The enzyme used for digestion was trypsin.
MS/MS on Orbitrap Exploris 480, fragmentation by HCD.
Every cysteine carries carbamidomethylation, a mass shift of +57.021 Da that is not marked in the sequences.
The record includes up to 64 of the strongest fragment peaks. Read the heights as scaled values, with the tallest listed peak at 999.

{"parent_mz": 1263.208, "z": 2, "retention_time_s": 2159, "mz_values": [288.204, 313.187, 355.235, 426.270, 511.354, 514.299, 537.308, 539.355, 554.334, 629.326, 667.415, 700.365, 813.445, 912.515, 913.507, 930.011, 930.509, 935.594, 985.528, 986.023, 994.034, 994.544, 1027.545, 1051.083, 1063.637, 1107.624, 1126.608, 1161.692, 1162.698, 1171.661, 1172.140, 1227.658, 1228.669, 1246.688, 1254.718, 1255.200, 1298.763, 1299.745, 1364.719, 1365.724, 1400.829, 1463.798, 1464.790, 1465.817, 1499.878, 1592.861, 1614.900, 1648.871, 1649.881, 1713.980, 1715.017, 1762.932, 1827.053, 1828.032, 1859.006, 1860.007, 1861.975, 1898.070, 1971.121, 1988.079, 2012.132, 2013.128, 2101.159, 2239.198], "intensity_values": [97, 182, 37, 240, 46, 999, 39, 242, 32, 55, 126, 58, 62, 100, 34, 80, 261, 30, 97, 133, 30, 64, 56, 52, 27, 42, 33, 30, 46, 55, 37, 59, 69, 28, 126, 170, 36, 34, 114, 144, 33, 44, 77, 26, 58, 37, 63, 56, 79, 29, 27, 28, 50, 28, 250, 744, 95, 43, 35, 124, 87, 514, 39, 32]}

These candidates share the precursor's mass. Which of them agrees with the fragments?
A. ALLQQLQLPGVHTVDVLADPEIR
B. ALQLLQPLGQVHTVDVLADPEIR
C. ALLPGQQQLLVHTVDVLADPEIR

Choice B, ALQLLQPLGQVHTVDVLADPEIR. For the b and y ions, the match counts are 19 for A, 22 for B and 14 for C.

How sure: 99%
Peaks accounted for: {"288.204": "y2", "514.299": "y4", "629.326": "y5", "700.365": "y6", "813.445": "y7", "912.515": "y8", "1027.545": "y9", "1126.608": "y10", "1227.658": "y11", "1364.719": "y12", "1463.798": "y13", "1648.871": "y15", "1859.006": "y17", "930.011": "y17(2+)", "994.034": "y18(2+)", "313.187": "b3", "426.270": "b4", "539.355": "b5", "667.415": "b6", "1161.692": "b11", "1298.763": "b12", "2012.132": "b19", "985.528": "y18-NH3(2+)", "355.235": "LQL internal", "986.023": "y18-NH3(2+)+i", "994.544": "y18(2+)+i", "1228.669": "y11+i", "1365.724": "y12+i", "1464.790": "y13+i", "1649.881": "y15+i"}